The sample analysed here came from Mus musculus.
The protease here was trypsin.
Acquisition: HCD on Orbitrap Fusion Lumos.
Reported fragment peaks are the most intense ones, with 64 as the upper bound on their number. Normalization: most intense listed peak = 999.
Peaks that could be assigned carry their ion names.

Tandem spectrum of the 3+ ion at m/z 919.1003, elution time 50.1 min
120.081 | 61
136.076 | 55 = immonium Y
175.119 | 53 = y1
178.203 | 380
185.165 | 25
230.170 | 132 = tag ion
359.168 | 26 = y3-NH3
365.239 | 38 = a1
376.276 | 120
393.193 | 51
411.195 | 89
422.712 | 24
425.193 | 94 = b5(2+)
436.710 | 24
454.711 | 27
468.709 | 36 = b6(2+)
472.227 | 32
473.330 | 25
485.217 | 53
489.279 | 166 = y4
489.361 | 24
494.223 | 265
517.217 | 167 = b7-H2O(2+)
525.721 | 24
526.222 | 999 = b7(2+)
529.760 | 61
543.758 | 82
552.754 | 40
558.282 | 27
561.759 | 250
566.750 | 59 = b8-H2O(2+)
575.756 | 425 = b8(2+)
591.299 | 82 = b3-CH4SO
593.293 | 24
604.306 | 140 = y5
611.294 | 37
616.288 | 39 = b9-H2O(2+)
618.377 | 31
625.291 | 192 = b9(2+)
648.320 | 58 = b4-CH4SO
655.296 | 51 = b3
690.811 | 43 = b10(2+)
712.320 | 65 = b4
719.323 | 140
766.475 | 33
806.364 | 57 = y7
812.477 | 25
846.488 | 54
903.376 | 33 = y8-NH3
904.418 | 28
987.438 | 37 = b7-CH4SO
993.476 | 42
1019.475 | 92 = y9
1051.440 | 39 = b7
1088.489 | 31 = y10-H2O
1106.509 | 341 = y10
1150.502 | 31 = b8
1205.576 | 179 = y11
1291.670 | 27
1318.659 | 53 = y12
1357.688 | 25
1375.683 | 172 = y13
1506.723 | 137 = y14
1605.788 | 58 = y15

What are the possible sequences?
1) [+229.1629]-YM[+15.9949]N[+0.9840]GHSDVVMGLVSVNSDDLNSR, 98%

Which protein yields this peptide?
Cystathionine gamma-lyase (Cth, Q8VCN5), residues 212 to 234.

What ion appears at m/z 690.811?
Assignment for m/z 690.811: b10(2+), i.e. the first 10 residues (YMNGHSDVVM), charge 2+.